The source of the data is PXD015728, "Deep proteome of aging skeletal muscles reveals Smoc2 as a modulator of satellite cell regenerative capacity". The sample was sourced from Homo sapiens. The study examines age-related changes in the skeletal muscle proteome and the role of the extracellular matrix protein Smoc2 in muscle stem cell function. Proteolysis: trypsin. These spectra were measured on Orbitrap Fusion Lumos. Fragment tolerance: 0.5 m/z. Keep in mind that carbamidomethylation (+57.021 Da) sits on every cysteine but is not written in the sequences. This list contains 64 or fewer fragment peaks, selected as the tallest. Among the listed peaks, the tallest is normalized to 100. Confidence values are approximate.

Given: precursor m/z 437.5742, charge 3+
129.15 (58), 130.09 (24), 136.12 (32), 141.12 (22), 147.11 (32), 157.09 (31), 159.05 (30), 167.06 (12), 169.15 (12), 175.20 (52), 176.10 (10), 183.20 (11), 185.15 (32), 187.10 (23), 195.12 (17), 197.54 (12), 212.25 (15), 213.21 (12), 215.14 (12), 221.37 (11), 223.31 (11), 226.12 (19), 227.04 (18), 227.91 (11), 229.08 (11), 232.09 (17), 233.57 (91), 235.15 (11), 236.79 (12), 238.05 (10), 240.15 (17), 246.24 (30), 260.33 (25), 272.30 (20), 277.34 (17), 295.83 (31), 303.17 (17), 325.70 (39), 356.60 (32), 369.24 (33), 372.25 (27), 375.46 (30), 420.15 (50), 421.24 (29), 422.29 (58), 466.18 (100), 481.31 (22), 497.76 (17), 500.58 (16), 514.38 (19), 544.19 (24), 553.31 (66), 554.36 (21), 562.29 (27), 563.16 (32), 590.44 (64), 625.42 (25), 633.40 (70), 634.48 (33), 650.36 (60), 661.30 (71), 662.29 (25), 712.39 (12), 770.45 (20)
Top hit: RHGAPAAPSPPPR 99%
Chemical formula: C57H91N21O15
Error: +0.3 ppm
Matched intensity: 41%
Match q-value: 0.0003
Source protein: TBC1 domain family member 10B (TBC1D10B, Q4KMP7)
Residues: 14-26
Measured neutral mass: 1309.701 Da
Identified fragments:
129.15 58 a1
130.09 24 ?
136.12 32 ?
141.12 22 ?
147.11 32 ?
157.09 31 y1-H2O
159.05 30 ?
167.06 12 ?
169.15 12 ?
175.20 52 y1
176.10 10 ?
183.20 11 ?
185.15 32 ?
187.10 23 ?
195.12 17 ?
197.54 12 ?
212.25 15 ?
213.21 12 ?
215.14 12 ?
221.37 11 ?
223.31 11 ?
226.12 19 ?
227.04 18 ?
227.91 11 ?
229.08 11 ?
232.09 17 ?
233.57 91 ?
235.15 11 ?
236.79 12 ?
238.05 10 ?
240.15 17 ?
246.24 30 ?
260.33 25 b5 2+
272.30 20 y2
277.34 17 ?
295.83 31 b6 2+
303.17 17 ?
325.70 39 y6 2+
356.60 32 ?
369.24 33 y3
372.25 27 ?
375.46 30 ?
420.15 50 ?
421.24 29 ?
422.29 58 b4
466.18 100 y4
481.31 22 ?
497.76 17 ?
500.58 16 ?
514.38 19 ?
544.19 24 ?
553.31 66 y5
554.36 21 y5 13C
562.29 27 ?
563.16 32 ?
590.44 64 b6
625.42 25 ?
633.40 70 ?
634.48 33 ?
650.36 60 y6
661.30 71 b7
662.29 25 b7 13C
712.39 12 ?
770.45 20 ?